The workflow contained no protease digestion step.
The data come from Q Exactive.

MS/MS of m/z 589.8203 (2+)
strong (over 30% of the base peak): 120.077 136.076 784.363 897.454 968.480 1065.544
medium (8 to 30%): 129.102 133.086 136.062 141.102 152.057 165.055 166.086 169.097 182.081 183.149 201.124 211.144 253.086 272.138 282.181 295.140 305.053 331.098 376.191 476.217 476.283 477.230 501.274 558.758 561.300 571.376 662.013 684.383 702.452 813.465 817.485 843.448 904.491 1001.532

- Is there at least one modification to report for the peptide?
  Yes. Reportable: oxidation on M10.

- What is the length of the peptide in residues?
  Its length is 10 residues.

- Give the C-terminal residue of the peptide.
  M, methionine.

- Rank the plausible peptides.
  * LPALFRDISM[+15.9949] - firm, 99%

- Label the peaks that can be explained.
  a2: 183.149
b2: 211.144
y2: 253.086
b3: 282.181
y6: 784.363
b7: 813.465
y7: 897.454
y8-CH4SO: 904.491
y8: 968.480
y9: 1065.544